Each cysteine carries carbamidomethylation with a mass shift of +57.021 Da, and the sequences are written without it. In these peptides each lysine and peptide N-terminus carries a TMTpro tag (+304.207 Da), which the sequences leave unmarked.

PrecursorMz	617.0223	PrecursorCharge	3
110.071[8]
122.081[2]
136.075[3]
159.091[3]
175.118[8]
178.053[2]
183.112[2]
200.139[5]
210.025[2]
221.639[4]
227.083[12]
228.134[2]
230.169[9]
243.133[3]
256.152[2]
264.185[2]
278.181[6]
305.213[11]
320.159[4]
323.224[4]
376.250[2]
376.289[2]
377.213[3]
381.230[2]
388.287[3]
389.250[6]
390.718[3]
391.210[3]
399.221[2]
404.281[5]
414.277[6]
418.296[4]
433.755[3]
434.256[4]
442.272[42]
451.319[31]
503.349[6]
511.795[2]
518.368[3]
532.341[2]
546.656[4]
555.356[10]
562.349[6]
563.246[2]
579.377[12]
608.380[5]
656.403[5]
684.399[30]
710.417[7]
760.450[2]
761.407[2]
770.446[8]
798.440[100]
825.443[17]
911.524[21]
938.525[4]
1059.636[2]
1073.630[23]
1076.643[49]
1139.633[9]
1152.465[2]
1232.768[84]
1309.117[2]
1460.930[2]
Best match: HIENLLDMQK, 99%
Precursor error: +1.4 ppm
Intensity explained: 56%
Backbone bonds with an ion: 9 of 9
Neutral mass: 1848.045 Da
Residues the ladder does not order: none
Peaks accounted for: 110.071 is imm(H) | 200.139 is internal-NL-CO | 221.639 is b1++ | 228.134 is internal-NL | 243.133 is internal-IE | 278.181 is b2++ | 305.213 is whole tag | 390.718 is b4-H2O++ | 391.210 is b4-NH3++ | 414.277 is a1 | 442.272 is b1 | 451.319 is y1 | 555.356 is b2 | 562.349 is y2-NH3 | 579.377 is y2 | 656.403 is a3 | 684.399 is b3 | 710.417 is y3 | 770.446 is a4 | 798.440 is b4 | 825.443 is y4 | 911.524 is b5 | 938.525 is y5 | 1139.633 is b7

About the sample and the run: Enzyme used for proteolysis: trypsin. Instrument = Orbitrap Exploris 480. Charge deconvolution was applied to those fragments whose charge was readable.